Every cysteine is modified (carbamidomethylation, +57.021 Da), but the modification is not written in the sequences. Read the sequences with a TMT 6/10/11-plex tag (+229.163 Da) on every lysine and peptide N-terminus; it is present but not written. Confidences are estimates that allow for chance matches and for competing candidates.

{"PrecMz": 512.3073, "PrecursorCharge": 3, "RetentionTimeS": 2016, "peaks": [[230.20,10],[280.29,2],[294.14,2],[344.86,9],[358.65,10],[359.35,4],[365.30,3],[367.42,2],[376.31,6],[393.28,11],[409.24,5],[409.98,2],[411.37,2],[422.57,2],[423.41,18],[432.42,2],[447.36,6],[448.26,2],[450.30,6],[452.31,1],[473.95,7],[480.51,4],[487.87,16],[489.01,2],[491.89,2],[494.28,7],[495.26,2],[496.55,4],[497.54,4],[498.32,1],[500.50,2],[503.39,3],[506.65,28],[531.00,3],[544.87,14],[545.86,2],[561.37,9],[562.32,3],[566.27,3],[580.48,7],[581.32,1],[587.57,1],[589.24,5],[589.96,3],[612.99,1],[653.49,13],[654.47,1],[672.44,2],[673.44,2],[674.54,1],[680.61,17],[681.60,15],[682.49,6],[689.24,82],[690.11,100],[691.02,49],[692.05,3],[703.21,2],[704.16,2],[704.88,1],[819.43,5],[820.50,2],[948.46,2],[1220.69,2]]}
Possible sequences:
1. KEEENAK 0.99
Calculated monoisotopic mass: 1533.8971 Da; Error: +1.9 ppm; Matched intensity: 24%; Bonds covered: 6 of 6; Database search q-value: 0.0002; From protein: Solute carrier family 2, facilitated glucose transporter member 3 (SLC2A3, P11169); Residues: 217-223; Observed mass: 1533.900 Da; Order not shown by the fragments: none
Peak labels: b2++ = 358.65; y1 = 376.31; b3++ = 423.41; y2 = 447.36; y2 iso1 = 448.26; b4++ = 487.87; parent-H2O+++ = 506.65; b5++ = 544.87; y3 = 561.37; y3 iso1 = 562.32; b6++ = 580.48; y4-H2O = 672.44; y5 = 819.43; y5 iso1 = 820.50; y6 = 948.46

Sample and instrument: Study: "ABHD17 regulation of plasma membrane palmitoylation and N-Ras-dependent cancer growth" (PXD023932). Origin (species): Homo sapiens. Digestion of the proteins employed trypsin. How were the ions fragmented? By CID. MS2 resolution: low (0.5 m/z tolerance).